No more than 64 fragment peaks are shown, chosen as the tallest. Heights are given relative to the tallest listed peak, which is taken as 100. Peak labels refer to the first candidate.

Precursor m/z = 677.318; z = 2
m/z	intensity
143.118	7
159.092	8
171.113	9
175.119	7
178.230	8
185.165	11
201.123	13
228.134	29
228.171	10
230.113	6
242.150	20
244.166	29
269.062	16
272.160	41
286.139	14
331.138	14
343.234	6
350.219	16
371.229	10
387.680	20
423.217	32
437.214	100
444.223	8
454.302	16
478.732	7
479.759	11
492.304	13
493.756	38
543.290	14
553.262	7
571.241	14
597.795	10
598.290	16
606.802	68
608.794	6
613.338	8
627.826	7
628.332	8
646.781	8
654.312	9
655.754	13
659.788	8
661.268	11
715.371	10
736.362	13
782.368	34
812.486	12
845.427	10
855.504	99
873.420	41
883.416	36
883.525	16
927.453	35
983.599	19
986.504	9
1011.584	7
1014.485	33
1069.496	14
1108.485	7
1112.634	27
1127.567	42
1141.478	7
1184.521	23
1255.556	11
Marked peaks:
ion	m/z
b8++	437.214
b8	873.420
b9++	493.756
b3	350.219
y2	269.062
b10++	543.290
y10++	571.241
b7	736.362
a2	185.165
a8	845.427
b9	986.504
y10	1141.478
Call: VLHEAEGHIVTC[Methylthio] 99%
Matched intensity: 23%; Protein match: Small nuclear ribonucleoprotein Sm D3 (Snrpd3, P62320); Residues: 9-20

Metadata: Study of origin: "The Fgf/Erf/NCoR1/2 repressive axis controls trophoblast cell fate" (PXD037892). The sample was sourced from Mus musculus. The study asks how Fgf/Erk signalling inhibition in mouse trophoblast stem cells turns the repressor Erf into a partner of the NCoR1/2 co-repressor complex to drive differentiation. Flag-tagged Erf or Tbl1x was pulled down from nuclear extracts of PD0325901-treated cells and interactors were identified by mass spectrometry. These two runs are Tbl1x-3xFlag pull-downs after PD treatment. The protein sample was treated with trypsin for digestion. Fragment ions were generated by HCD.